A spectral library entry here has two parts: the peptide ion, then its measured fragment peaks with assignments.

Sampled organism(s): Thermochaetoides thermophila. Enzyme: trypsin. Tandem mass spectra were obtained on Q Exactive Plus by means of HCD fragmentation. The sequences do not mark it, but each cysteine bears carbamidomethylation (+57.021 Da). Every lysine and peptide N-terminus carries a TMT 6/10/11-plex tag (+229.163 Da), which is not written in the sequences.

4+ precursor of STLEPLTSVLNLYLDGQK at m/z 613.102
{102.0548, 4} Imm-E
{120.0802, 2}
{136.0754, 25} Imm-Y
{173.4651, 17}
{183.1489, 6} int. PL-CO
{211.1432, 3} int. PL
{228.1333, 9} int. LN
{230.1698, 5} intact tag
{239.0943, 2}
{244.1567, 2} y2-NH3++
{249.1594, 5} int. LY-CO
{270.1436, 3}
{277.1537, 2} int. LY
{294.1811, 4} int. PLT-H2O
{312.1907, 3} int. PLT
{330.6917, 4}
{341.2170, 3} int. LNL
{355.0691, 4}
{356.0691, 5}
{357.0661, 6}
{358.0659, 7}
{376.2746, 31} y1
{379.2159, 7}
{391.1967, 3} int. NLY
{418.2491, 8} b2
{435.7598, 3}
{473.3282, 3}
{477.2768, 2}
{486.2846, 4}
{487.3081, 4} y2-NH3
{504.3336, 11} y2
{511.7873, 12}
{520.7942, 9}
{531.3327, 22} b3
{544.3292, 3} y3-NH3
{561.3560, 35} y3
{570.3274, 13}
{595.3955, 15}
{596.3981, 49}
{626.8708, 3}
{628.3675, 2}
{632.3822, 6} a4
{658.3710, 5} y4-H2O
{659.3752, 7}
{660.3754, 100} b4
{675.3815, 3}
{676.3813, 48} y4
{683.8923, 5}
{708.4005, 3}
{725.4229, 4}
{740.4333, 6}
{749.4385, 9}
{771.4562, 6} y5-H2O
{789.4659, 29} y5
{838.5051, 3}
{870.5128, 12} b6
{934.5211, 4} y6-H2O
{952.5282, 16} y6
{971.5586, 3} b7
{1040.5829, 10} b8-H2O
{1058.5952, 3} b8
{1065.6155, 3} y7
{1179.6531, 4} y8
{1931.5979, 3}
Estimated confidence: 0.99

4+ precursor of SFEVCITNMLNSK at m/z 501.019
{102.0548, 3} Imm-E
{104.0527, 10} Imm-M
{120.0805, 2} Imm-F
{133.0428, 22} Imm-C(cam)
{173.4704, 3}
{197.1282, 3}
{216.0975, 15} int. TN
{218.0949, 2} int. NM-CO
{230.1697, 10} intact tag
{246.0903, 3} int. NM
{246.1265, 13} int. CI-CO
{274.1215, 5} int. CI
{280.1730, 2} y3-H2O++
{311.1705, 3} int. ITN-H2O
{317.2013, 6} b1
{329.1810, 5} int. ITN
{346.6939, 3}
{347.1375, 8} int. TNM
{357.1582, 8} int. CIT-H2O
{359.1743, 2} int. NML
{375.1687, 3} int. CIT
{376.2748, 24} y1
{381.2039, 5}
{426.7090, 4}
{436.2749, 5} a2
{460.2213, 3} int. ITNM
{463.3069, 41} y2
{464.2701, 23} b2
{483.2504, 2}
{489.2118, 4} int. CITN
{504.3341, 2}
{524.7700, 6}
{533.7750, 8}
{559.3394, 8} y3-H2O
{560.3229, 22} y3-NH3
{565.3176, 14} a3
{576.3472, 4}
{577.3498, 91} y3
{588.3191, 3}
{592.3092, 4}
{593.3123, 100} b3
{620.2534, 5}
{646.3775, 2}
{656.3168, 6}
{664.3860, 7} a4
{672.4245, 3} y4-H2O
{673.4083, 9} y4-NH3
{674.3707, 4} b4-H2O
{690.4337, 21} y4
{692.3809, 52} b4
{761.4023, 14}
{804.4515, 2} y5-NH3
{821.4747, 7} y5
{824.4169, 3} a5
{834.4039, 3} b5-H2O
{852.4116, 29} b5
{918.4882, 2} y6-NH3
{935.5182, 4} y6
{965.4954, 5} b6
{1019.5399, 3} y7-NH3
{1036.5659, 5} y7
{1048.5339, 4} b7-H2O
{1066.5425, 2} b7
{1180.5836, 3} b8
Estimated confidence: 0.99

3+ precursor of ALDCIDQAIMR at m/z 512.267
{116.0162, 11}
{133.0427, 16} Imm-C(cam)
{133.0605, 6}
{149.5560, 8}
{159.0913, 13}
{173.4661, 4}
{175.1186, 18} y1
{199.1438, 4}
{201.1229, 3} int. LD-CO
{227.1385, 6}
{229.1175, 4} int. LD
{230.1697, 10} intact tag
{244.0922, 9} int. DQ
{246.1263, 4}
{265.1622, 4}
{289.1321, 10} y2-NH3
{293.7092, 3}
{300.6671, 4}
{301.2063, 10} b1
{306.1587, 13} y2
{315.1291, 8} int. DQA
{329.1625, 4}
{333.2122, 4}
{337.6754, 4}
{342.2357, 13}
{343.1600, 4}
{345.1771, 3}
{376.2746, 44}
{402.2167, 9} y3-NH3
{414.2903, 20} b2
{419.2424, 22} y3
{457.6953, 5}
{489.3588, 50}
{490.2796, 34} y4
{516.2603, 27}
{529.3171, 70} b3
{546.3441, 19}
{586.4113, 6}
{598.3389, 35}
{600.3277, 3}
{601.3113, 19} y5-NH3
{602.4430, 11}
{618.3381, 44} y5
{661.3531, 25} a4
{674.3454, 7}
{683.4649, 9}
{687.3252, 4}
{688.3438, 5}
{689.3478, 100} b4
{698.3283, 5}
{702.3394, 11}
{715.3540, 5} y6-H2O
{716.3391, 9} y6-NH3
{717.4696, 8}
{733.3650, 77} y6
{743.3505, 3}
{774.4380, 5} a5
{802.4323, 8} b5
{816.3835, 4}
{846.4489, 7} y7
{914.3835, 5}
{917.4595, 13} b6
{931.4097, 28}
{1045.5093, 3} b7
Estimated confidence: 0.99